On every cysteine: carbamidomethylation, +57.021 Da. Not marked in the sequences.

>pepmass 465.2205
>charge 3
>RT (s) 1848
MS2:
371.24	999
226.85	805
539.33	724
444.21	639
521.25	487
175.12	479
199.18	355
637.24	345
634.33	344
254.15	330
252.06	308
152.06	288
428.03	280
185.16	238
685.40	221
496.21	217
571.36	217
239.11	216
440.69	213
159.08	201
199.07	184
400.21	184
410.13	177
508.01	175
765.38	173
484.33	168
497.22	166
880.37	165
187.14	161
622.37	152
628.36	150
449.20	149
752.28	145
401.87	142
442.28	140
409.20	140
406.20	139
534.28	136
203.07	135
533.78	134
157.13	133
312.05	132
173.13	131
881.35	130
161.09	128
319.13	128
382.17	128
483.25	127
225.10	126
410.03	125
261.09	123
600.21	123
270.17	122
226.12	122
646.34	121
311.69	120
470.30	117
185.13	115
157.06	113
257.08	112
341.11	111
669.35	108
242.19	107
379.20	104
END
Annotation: no ion series assigned
Putative peptide: no reliable match
Neutral mass: 1392.640 Da

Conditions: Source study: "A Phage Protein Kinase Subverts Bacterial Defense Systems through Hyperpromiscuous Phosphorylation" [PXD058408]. Organism of origin: Escherichia coli. Sample conditions: material: cells. Cleavage enzyme: trypsin. Acquired with HCD fragmentation.